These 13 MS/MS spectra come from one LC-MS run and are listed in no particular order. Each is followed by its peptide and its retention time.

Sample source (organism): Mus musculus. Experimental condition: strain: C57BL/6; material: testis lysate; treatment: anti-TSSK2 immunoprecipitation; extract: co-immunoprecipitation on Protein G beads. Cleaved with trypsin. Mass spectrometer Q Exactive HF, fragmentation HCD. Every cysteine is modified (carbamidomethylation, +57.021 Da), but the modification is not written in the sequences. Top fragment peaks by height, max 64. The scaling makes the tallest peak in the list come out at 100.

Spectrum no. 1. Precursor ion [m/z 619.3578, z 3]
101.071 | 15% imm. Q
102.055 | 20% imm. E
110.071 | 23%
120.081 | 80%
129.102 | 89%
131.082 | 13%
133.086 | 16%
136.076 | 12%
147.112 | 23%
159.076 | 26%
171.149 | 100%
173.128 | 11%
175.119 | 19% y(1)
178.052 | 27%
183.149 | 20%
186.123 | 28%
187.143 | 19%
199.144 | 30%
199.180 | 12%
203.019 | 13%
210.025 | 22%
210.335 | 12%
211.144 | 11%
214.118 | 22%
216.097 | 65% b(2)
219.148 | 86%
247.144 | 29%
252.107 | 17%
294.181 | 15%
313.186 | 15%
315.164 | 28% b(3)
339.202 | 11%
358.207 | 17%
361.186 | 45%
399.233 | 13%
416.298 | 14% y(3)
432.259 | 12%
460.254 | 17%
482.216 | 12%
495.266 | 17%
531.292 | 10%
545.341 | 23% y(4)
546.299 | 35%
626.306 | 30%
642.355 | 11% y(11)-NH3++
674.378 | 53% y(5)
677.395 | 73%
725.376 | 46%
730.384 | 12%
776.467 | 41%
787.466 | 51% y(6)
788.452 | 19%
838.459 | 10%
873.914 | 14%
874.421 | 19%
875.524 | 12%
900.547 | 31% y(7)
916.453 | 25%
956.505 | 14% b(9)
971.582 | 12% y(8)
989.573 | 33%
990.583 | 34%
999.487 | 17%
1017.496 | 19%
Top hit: TNVLKQNSALLEEKLR
ID confidence: very high, 99%
Another precursor seems to contribute: FVNVVPTFGKK (2+), giving y(1) 147.11, b(2) 247.14, b(3) 361.19, b(4) 460.25, y(6) 677.40, y(7) 776.47, y(9) 989.57
RT (min): 22.1

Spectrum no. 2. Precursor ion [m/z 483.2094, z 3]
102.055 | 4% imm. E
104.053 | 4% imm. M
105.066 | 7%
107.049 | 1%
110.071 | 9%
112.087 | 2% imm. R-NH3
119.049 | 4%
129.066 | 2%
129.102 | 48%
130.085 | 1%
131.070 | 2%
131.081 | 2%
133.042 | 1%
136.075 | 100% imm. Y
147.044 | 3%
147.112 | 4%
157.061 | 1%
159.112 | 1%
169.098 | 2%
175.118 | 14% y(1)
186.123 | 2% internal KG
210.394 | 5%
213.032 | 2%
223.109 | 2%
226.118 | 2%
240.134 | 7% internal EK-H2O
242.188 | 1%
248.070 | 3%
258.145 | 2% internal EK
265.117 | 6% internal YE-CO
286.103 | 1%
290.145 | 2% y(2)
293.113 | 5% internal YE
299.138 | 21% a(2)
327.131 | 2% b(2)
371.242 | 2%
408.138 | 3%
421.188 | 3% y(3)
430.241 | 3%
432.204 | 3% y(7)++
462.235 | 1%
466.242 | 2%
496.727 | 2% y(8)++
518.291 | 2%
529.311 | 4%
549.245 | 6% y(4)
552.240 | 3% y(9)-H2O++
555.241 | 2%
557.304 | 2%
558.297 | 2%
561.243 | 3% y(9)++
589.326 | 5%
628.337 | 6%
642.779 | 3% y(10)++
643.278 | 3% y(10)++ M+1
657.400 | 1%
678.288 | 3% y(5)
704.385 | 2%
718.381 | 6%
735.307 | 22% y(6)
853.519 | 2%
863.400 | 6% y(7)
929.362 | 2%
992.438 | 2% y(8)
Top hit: YYEEKGEQMDR
ID confidence: very high, 99%
RT (min): 8.8

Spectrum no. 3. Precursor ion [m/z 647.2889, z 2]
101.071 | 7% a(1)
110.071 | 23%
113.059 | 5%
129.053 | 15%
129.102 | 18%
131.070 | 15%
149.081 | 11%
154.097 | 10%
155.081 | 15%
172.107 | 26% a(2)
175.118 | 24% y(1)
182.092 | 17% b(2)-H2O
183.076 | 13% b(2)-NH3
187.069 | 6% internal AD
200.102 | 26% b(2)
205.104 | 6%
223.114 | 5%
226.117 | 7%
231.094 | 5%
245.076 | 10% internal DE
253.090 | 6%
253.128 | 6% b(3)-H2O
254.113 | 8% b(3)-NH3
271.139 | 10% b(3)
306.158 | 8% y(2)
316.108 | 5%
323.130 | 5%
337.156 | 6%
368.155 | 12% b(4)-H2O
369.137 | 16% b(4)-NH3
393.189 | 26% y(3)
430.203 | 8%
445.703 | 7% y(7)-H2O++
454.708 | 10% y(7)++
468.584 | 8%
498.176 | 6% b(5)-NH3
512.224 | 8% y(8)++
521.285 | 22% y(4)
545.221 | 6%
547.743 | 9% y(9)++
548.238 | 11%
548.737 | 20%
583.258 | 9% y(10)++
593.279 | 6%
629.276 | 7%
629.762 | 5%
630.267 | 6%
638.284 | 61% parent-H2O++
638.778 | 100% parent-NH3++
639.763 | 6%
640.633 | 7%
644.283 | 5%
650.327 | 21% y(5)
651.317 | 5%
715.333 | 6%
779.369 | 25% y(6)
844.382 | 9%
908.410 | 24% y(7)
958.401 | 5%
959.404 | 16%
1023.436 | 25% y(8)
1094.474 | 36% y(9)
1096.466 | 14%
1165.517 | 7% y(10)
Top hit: QAADEEEKSMR
ID confidence: very high, 99%
RT (min): 6.5

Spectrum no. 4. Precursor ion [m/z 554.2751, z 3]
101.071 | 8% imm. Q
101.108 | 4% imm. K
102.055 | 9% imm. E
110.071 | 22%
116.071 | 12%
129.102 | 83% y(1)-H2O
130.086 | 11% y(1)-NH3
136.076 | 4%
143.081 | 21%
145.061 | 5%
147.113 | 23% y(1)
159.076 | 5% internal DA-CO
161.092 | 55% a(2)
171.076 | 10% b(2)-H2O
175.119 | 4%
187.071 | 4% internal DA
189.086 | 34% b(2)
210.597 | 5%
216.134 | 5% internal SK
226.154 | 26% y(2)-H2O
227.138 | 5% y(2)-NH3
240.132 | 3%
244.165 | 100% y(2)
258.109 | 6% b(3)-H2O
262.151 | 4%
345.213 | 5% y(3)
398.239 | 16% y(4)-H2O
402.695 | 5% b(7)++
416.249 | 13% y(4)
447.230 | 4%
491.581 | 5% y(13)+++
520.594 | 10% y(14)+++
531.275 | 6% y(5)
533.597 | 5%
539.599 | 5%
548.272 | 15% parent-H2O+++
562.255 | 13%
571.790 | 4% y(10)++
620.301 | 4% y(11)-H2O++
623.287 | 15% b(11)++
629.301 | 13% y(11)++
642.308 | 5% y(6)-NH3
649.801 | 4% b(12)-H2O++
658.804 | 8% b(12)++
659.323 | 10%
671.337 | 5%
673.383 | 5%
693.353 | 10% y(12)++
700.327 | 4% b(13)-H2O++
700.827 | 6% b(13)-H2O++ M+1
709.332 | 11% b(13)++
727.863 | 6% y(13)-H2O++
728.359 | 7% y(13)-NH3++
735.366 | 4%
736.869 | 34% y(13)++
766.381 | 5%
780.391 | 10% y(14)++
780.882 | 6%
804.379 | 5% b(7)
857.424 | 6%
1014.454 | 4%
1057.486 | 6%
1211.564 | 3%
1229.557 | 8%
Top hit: TSSKDREPTQDATPK
ID confidence: very high, 99%
RT (min): 5.8

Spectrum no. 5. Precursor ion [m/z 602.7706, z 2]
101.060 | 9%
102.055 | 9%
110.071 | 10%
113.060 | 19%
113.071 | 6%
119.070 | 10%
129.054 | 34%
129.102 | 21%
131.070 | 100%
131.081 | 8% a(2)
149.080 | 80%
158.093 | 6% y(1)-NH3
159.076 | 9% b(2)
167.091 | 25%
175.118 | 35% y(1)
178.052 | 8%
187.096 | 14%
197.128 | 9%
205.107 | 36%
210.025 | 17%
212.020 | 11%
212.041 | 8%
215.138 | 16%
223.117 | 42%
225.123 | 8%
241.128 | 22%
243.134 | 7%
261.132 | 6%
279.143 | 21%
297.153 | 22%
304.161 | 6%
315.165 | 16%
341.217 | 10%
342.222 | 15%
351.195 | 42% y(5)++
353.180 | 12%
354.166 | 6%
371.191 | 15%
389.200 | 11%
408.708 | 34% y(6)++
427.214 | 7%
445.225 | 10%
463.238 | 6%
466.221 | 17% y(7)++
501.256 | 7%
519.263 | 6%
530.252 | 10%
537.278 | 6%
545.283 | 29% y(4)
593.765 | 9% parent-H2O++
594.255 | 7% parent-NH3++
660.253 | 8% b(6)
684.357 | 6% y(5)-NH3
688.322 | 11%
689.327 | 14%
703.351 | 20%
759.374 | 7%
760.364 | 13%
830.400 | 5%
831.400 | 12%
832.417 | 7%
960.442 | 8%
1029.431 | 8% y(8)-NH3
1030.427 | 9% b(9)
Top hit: GTDDDRPSWR
ID confidence: very high, 99%
RT (min): 10.7

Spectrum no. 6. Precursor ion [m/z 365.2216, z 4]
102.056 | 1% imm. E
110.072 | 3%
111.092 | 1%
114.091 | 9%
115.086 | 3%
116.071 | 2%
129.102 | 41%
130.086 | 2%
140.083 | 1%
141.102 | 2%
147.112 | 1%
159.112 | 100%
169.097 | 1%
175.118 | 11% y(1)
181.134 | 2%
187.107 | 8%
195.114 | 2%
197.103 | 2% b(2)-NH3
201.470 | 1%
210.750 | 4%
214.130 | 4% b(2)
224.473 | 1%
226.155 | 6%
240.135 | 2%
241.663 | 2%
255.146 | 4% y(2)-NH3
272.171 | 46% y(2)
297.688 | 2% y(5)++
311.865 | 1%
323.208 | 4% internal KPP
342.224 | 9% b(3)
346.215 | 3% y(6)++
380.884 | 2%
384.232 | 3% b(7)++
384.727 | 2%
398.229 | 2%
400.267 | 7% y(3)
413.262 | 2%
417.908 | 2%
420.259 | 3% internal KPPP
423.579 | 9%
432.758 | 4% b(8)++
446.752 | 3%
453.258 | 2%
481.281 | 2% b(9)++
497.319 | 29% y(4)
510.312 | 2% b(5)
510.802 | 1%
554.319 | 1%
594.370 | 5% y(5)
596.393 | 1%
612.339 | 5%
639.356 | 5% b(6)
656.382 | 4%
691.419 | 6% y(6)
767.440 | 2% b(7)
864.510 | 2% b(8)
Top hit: GRKPAEKPPPKPR
ID confidence: very high, 99%
RT (min): 5.4

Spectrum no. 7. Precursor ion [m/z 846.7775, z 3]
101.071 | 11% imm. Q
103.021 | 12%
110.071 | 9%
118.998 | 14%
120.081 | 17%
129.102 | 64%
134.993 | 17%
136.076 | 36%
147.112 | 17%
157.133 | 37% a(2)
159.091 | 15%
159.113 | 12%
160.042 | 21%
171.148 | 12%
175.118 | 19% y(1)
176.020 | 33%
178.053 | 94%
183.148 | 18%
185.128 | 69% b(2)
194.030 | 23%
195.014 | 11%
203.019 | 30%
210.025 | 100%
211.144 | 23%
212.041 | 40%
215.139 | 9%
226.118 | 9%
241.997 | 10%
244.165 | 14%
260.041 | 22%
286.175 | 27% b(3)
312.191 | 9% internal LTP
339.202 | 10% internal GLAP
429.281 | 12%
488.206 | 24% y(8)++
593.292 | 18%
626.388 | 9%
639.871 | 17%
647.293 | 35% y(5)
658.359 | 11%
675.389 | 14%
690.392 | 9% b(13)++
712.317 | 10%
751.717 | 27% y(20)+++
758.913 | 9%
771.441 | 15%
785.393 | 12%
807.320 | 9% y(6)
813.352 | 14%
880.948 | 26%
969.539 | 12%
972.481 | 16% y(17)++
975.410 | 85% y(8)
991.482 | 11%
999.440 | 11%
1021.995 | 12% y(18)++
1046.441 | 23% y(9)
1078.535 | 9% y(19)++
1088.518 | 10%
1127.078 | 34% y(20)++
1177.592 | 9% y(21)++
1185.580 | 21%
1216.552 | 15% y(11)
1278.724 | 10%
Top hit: ALTPLVDEVKQKGLAPACPSCQR
ID confidence: very high, 99%
RT (min): 23.1

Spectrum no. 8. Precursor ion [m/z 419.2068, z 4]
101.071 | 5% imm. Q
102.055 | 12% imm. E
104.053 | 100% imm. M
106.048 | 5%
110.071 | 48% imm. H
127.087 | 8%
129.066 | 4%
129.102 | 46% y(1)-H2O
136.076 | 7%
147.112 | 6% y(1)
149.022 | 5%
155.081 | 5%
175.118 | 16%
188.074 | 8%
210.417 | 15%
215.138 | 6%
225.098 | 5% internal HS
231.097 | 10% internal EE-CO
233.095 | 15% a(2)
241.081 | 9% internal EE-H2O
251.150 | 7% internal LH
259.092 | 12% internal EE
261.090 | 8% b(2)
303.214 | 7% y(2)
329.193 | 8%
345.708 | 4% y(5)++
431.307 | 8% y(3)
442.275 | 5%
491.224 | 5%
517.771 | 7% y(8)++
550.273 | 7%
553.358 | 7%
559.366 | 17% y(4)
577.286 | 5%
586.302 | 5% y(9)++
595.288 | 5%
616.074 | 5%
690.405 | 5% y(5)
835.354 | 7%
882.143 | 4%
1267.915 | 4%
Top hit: MEELHSQEMQKRK
ID confidence: very high, 99%
RT (min): 7.2

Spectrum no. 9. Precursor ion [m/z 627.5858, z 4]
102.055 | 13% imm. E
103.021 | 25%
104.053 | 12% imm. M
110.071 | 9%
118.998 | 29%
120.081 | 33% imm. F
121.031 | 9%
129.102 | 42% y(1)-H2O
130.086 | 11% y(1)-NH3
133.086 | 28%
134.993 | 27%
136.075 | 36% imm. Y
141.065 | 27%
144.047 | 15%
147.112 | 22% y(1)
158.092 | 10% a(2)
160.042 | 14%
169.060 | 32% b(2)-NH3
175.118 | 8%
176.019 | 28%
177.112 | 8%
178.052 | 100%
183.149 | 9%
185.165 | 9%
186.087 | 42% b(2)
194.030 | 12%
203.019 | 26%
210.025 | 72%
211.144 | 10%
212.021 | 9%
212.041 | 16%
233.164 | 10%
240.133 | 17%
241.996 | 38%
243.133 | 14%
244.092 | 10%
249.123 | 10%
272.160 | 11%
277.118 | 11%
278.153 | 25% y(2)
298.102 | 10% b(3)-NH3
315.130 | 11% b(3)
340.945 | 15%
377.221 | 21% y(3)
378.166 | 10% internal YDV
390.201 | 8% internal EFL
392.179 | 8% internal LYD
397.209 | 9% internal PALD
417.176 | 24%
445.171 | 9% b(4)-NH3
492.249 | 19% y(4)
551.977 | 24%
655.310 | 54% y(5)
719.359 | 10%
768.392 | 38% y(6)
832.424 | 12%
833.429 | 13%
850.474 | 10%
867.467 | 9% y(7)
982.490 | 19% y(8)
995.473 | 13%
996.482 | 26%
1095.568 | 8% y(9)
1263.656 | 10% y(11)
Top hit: ANEFLEVGKKQPALDVLYDVMK
ID confidence: very high, 99%
RT (min): 33.9

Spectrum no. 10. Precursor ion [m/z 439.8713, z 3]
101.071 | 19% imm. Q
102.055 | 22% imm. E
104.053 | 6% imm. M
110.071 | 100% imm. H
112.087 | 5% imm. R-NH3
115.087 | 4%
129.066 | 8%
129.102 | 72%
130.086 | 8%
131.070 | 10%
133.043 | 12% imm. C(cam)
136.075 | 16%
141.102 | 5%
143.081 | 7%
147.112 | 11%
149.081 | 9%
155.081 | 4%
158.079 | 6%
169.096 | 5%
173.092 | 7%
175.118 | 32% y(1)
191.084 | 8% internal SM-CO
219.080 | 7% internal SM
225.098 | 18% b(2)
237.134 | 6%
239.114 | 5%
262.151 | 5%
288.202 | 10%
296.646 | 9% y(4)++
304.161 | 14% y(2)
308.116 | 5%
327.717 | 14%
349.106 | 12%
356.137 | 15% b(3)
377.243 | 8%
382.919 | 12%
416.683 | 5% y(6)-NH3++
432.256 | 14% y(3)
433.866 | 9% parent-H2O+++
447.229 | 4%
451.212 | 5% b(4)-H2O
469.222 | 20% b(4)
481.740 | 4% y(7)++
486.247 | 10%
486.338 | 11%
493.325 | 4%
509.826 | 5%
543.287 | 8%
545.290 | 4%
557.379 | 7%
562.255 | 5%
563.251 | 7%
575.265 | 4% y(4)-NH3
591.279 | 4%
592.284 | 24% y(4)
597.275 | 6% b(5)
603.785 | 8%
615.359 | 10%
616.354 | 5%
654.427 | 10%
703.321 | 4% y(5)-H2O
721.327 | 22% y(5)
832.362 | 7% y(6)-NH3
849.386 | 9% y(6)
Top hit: HSMLQECKER
ID confidence: very high, 99%
RT (min): 7.1

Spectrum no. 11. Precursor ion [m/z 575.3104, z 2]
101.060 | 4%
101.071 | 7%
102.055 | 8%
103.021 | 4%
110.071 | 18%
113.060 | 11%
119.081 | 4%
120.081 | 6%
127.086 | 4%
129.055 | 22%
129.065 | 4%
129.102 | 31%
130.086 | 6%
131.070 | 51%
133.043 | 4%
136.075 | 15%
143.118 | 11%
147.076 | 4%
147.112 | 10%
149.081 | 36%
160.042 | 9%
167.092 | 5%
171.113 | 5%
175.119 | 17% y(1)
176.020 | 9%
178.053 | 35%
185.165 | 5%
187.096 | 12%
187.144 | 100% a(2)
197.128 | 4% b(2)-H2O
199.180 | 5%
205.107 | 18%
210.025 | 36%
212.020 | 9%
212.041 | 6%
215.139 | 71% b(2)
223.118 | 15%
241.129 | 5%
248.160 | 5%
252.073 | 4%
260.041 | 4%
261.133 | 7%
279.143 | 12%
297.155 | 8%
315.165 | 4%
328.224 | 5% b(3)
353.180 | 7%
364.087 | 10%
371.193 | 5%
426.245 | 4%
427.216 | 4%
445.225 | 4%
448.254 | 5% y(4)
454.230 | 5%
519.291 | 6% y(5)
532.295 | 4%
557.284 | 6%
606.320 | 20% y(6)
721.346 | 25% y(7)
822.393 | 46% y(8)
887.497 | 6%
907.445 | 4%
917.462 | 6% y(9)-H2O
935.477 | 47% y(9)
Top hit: TLLTDSATTAR
ID confidence: very high, 99%
RT (min): 14.4

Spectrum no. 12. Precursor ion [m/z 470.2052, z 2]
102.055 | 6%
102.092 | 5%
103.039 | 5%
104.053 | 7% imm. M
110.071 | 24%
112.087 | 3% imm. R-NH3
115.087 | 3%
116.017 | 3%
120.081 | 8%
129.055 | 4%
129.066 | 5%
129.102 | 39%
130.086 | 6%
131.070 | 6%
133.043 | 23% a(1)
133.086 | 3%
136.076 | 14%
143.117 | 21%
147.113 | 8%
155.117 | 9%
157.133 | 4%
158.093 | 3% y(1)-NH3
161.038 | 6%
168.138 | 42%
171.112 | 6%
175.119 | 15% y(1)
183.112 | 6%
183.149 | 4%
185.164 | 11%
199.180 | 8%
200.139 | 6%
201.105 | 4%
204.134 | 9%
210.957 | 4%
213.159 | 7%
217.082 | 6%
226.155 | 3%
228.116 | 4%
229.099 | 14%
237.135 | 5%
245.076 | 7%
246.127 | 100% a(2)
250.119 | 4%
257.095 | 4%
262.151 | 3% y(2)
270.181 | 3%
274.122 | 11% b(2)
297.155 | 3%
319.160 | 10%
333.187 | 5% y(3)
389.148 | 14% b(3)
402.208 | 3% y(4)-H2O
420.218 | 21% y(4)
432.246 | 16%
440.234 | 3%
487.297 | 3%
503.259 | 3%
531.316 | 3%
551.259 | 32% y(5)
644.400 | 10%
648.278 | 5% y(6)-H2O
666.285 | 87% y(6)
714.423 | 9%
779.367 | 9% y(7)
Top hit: CLDMSASR
ID confidence: very high, 99%
RT (min): 10.6

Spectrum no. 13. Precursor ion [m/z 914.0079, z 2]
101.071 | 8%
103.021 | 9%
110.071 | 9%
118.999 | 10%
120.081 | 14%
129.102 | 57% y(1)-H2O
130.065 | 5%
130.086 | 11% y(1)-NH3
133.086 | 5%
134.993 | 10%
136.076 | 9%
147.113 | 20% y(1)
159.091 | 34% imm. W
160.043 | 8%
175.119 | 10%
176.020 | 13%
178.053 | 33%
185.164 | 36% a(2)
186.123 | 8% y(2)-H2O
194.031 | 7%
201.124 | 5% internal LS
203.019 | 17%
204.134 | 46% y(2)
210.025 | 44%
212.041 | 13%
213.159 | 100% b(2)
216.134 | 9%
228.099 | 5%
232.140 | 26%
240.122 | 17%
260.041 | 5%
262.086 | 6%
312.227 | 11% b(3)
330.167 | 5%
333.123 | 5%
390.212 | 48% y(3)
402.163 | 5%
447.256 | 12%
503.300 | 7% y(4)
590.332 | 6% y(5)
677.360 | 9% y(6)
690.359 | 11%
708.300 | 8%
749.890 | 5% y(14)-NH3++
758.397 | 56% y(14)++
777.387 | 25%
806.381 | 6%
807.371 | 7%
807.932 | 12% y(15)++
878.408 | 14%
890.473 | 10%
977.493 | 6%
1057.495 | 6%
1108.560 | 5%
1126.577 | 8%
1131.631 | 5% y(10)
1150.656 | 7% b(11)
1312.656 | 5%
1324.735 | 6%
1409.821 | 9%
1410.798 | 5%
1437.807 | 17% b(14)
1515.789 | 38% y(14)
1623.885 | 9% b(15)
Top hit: VLVPATDRNALSSLWGK
ID confidence: very high, 99%
RT (min): 29.1